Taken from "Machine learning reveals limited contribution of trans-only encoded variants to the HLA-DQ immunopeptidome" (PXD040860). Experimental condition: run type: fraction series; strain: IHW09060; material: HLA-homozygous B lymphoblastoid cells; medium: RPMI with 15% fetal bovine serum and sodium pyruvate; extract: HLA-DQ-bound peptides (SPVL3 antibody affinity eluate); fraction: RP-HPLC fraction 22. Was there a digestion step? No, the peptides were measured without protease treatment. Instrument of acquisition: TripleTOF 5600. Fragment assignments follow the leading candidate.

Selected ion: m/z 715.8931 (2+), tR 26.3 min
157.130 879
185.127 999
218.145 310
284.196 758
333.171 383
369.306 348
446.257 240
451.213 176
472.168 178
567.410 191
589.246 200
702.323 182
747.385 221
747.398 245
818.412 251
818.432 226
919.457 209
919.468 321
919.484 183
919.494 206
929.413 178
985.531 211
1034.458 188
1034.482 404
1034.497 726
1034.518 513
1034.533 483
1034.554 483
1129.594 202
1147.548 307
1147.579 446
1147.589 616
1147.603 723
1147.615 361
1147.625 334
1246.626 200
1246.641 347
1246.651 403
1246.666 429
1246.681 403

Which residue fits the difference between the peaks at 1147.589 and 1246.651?
The peaks are 99.062 apart, matching valine (V) with residue mass 99.068.

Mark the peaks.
{"y(2) +KA": 218.145, "y(3) +D": 333.171, "y(4) +L": 446.257, "y(7) +SDV": 747.385, "y(8) +A": 818.432, "y(9) +T": 919.468, "y(10) +D": 1034.497, "y(11) +L": 1147.589, "y(12) +V": 1246.651, "b(2) +AI": 185.127, "b(3) +V": 284.196, "b(10)": 985.531, "y(11)-H2O": 1129.594, "a(2)": 157.130}

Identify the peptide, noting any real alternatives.
AIVLDTASDVLDKA
Chance of being right: 99%

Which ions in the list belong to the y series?
y2, y3, y4, y7, y8, y9, y10, y11 and y12.

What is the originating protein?
Talin-1 (TLN1, Q9Y490), residues 1149 to 1162.

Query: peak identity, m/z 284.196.
The peak at m/z 284.196 is the ion b(3), which here means the first 3 residues (AIV), charge 1+.

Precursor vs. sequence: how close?
Calc. m/z 715.8905, error +3.6 ppm.